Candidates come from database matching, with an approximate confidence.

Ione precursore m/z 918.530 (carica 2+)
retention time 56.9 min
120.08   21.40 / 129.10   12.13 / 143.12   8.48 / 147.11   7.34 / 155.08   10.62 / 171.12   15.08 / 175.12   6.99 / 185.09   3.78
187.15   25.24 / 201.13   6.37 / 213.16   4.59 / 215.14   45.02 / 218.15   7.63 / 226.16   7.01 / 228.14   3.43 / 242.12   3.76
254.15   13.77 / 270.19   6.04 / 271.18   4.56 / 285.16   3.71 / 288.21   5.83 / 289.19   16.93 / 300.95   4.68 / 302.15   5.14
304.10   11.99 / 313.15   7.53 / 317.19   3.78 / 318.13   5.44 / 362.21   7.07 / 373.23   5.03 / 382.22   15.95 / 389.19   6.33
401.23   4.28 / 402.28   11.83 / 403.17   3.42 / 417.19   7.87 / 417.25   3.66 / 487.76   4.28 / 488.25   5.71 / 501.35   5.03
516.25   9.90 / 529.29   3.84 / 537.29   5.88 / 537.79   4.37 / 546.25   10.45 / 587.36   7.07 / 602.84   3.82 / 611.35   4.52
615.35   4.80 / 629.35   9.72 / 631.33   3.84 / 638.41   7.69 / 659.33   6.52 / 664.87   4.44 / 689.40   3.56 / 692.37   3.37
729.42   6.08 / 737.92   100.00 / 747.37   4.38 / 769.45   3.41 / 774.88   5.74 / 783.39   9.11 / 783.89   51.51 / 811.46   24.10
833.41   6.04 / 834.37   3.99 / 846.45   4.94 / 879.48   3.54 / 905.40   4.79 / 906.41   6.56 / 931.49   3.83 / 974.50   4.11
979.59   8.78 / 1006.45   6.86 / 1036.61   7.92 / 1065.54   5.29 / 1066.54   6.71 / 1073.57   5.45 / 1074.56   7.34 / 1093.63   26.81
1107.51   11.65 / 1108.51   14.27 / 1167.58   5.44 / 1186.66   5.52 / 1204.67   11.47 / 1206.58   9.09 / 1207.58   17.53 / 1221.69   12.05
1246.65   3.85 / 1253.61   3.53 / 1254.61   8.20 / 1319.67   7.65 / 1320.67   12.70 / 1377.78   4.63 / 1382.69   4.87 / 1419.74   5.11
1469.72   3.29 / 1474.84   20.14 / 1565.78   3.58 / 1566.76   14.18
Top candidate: TLFPGVQGGPLMHVIAAK (near certain, 99%)
Bonds covered: 14 of 17
Protein: Serine hydroxymethyltransferase (glyA, A0A1D2KDI9)
Protein positions: 249-266
Organism: Brochothrix thermosphacta
Measured neutral mass: 1835.045 Da
Residues whose order the peaks leave open: T1-L2, G5-V6, P10-L11
Marked peaks: imm F at 120.08; y1-H2O at 129.10; y1 at 147.11; internal-PG at 155.08; a2 at 187.15; y2-NH3 at 201.13; internal-VI at 213.16; b2 at 215.14; y2 at 218.15; internal-VQ at 228.14; internal-PGV at 254.15; y3-H2O at 271.18; internal-GVQ at 285.16; y3 at 289.19; internal-FPG at 302.15; b3 at 362.21; internal-PGVQ at 382.22; y4 at 402.28; y5 at 501.35; y12-NH3++ at 602.84; y12++ at 611.35; y6 at 638.41; y14++ at 689.40; y15++ at 737.92; y7 at 769.45; y16++ at 811.46; y9 at 979.59; y10 at 1036.61; y11 at 1093.63; y12-NH3 at 1204.67; y12 at 1221.69; y14 at 1377.78; y15 at 1474.84
Apparently also in the isolation window: GMDIVIVTTANTDEEAR [z=2] - y1 at 175.12; b3 at 304.10; b4 at 417.19; b5 at 516.25; y7 at 834.37; y9 at 1006.45; y10 at 1107.51; y11 at 1206.58; y12 at 1319.67

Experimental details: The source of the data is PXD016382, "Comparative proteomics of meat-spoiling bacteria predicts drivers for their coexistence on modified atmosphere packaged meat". Sample conditions: material: bacterial cells; medium: meat simulation medium; time: exponential growth phase. Cleaved with trypsin. Fragmentation by HCD; spectra measured on Q Exactive HF-X.